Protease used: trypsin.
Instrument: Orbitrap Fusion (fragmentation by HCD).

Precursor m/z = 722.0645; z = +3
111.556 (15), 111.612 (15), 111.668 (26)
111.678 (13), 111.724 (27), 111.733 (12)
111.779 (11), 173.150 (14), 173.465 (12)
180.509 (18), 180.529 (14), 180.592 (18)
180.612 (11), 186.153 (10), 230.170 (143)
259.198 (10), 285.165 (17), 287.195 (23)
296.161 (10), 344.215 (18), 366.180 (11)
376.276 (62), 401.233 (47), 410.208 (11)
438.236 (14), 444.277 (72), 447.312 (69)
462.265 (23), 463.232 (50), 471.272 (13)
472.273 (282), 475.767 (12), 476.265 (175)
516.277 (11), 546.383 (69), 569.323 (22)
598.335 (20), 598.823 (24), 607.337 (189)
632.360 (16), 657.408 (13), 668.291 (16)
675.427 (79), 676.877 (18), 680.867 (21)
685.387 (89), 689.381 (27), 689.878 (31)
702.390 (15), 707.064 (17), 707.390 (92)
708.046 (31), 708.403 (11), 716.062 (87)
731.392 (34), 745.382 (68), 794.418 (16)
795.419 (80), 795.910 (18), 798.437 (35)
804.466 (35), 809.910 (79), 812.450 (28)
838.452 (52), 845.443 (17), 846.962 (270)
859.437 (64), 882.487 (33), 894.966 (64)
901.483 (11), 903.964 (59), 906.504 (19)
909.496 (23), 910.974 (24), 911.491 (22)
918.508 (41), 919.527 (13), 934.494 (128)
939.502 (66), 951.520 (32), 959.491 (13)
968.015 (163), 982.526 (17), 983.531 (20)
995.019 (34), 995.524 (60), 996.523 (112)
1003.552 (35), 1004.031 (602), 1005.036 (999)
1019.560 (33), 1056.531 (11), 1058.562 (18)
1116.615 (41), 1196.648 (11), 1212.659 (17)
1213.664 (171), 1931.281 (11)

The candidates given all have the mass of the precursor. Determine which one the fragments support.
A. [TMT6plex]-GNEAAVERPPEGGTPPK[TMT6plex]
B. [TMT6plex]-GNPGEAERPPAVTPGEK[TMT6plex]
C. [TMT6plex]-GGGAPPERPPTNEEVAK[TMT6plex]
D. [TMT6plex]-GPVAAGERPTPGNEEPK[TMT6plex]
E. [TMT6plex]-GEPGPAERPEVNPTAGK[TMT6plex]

Answer: C
Matched ions (b and y): 6 for A, 6 for B, 28 for C, 5 for D and 4 for E.

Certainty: 99%
Annotation: y1 +K[TMT6plex] at 376.276, y2 +A at 447.312, y3 +V at 546.383, y4 +E at 675.427, y5 +E at 804.466, y6 +N at 918.508, y7 +T at 1019.560, y8 +P at 1116.615, y9 +P at 1213.664, y9 2+ at 607.337, y10 2+ +R at 685.387, y12 2+ +PE at 798.437, y13 2+ +P at 846.962, y14 2+ +A at 882.487, y16 2+ +GG at 939.502, b1 +[TMT6plex]-G at 287.195, b2 +G at 344.215, b3 +G at 401.233, b4 +A at 472.273, b5 +P at 569.323, b7 +PE at 795.419, b8 +R at 951.520, b8 2+ at 476.265, b12 2+ at 680.867, b13 2+ +E at 745.382, b14 2+ +E at 809.910, b15 2+ +V at 859.437, b16 2+ +A at 894.966, y4-H2O at 657.408, y6-NH3 at 901.483, y9-NH3 at 1196.648, y9-H2O 2+ at 598.335, y9-NH3 2+ at 598.823, y10-NH3 2+ at 676.877, y13-NH3 2+ at 838.452, b8-NH3 at 934.494, b9-NH3 2+ at 516.277, a1 at 259.198, a4 at 444.277, p-H2O 3+ at 716.062, int PPT at 296.161, int PPTNEE at 668.291, intact tag at 230.170